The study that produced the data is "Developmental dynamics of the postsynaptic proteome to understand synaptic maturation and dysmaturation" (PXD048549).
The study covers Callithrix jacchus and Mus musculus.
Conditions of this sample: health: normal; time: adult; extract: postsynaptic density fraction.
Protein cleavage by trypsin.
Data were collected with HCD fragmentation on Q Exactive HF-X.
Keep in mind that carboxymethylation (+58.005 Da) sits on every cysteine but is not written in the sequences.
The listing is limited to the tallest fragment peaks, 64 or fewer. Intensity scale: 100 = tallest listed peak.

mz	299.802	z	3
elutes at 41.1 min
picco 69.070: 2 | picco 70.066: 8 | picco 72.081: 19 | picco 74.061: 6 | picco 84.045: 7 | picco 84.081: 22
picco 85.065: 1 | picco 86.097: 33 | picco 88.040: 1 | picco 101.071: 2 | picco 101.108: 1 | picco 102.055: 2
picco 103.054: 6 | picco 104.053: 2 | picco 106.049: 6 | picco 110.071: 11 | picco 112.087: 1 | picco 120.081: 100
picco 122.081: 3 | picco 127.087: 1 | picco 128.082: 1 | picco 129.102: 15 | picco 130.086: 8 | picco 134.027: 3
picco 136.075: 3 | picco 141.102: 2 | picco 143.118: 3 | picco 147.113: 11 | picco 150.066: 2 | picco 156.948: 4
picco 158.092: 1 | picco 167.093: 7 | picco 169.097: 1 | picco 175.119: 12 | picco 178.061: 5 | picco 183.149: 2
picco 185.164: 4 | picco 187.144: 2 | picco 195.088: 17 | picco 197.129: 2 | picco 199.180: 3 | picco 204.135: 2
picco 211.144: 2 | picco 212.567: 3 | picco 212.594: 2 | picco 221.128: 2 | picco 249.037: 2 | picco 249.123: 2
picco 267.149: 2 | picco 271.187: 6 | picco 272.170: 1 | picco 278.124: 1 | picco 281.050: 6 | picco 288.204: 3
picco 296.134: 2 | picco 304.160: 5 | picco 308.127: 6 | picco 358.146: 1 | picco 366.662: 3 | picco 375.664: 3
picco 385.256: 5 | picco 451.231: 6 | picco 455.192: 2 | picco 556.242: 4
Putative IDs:
- FGHTFCK [98%]
PTMs: only the fixed ones | Elemental formula: C41H56N10O11S | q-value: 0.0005 | Precursor neutral mass: 896.384 Da
Annotated peaks: F immonium 120.081, K-NH3 immonium 84.081, y1-H2O 129.102, H immonium 110.071, y1 147.113, y1-NH3 130.086, y2 308.127, y1 2+ 74.061, y4 556.242, y6 2+ 375.664, y6-H2O 2+ 366.662, internal GHT 296.134, y3 455.192, internal GHT-H2O 278.124, K immonium 101.108